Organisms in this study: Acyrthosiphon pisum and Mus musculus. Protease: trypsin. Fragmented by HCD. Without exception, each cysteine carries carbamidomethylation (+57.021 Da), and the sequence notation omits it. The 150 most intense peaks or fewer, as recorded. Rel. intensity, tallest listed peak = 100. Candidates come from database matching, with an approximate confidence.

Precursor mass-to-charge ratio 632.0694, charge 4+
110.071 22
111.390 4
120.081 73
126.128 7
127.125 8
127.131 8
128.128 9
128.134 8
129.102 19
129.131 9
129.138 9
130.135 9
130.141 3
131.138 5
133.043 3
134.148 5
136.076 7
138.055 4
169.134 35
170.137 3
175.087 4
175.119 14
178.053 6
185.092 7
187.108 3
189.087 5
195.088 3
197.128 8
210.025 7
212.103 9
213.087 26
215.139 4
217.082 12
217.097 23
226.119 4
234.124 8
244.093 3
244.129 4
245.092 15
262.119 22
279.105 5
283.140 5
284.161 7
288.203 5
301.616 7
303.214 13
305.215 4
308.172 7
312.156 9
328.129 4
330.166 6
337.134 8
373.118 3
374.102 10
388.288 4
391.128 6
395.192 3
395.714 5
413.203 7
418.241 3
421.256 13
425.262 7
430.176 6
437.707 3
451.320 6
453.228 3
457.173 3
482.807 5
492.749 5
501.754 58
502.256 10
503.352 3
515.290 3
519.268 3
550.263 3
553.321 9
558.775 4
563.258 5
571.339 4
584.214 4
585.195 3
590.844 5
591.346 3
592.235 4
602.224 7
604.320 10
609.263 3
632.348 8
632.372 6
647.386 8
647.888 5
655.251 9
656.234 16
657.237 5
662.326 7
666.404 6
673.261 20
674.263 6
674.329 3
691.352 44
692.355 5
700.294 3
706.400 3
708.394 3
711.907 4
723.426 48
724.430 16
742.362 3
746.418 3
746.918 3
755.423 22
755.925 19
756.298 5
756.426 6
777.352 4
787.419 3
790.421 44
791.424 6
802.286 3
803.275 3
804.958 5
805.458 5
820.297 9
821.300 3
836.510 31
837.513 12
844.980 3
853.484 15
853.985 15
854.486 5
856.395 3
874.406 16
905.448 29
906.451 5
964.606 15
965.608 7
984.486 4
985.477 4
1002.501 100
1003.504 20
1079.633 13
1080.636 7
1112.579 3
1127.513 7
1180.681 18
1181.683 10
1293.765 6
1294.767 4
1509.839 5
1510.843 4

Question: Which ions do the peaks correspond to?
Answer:
723.43 y6
836.51 y7
755.42 y13²⁺
110.07 H immonium
673.26 b6
755.93 y13²⁺ M+1
1180.68 y10
656.23 b6-NH3
724.43 y6 M+1
964.61 y8
853.99 y15²⁺ M+1
853.48 y15²⁺
175.12 y1
1079.63 y9
837.51 y7 M+1
374.10 b3-NH3
1181.68 y10 M+1
312.16 int. SEL-H2O
820.30 b7
655.25 b6-H2O
553.32 y4
647.39 y11²⁺
1080.64 y9 M+1
965.61 y8 M+1
284.16 int. PVS
602.22 b5
413.20 int. PVSE
425.26 y3
430.18 int. M[+15.9949]PNA
666.40 y5
756.43 y13²⁺ M+2
1293.77 y11
391.13 b3
674.26 b6 M+1
330.17 int. SEL
804.96 y14²⁺
1509.84 y13
283.14 int. PNA
288.20 y2
854.49 y15²⁺ M+2
590.84 y10²⁺
647.89 y11²⁺ M+1
805.46 y14²⁺ M+1
482.81 y8²⁺
756.30 b7-CH4SO
657.24 b6-NH3 M+1
1510.84 y13 M+1
711.91 y12²⁺
584.21 b5-H2O
1294.77 y11 M+1
802.29 b7-H2O
803.28 b7-NH3
591.35 y10²⁺ M+1
746.42 y13-H2O²⁺
706.40 y6-NH3
609.26 b6-CH4SO
746.92 y13-H2O²⁺ M+1
585.20 b5-NH3
373.12 b3-H2O
821.30 b7 M+1
244.09 b2

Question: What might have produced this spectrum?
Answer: QDM[+15.9949]PNAM[+15.9949]PVSELTDKLGLQHLR
How sure: very strong, 99%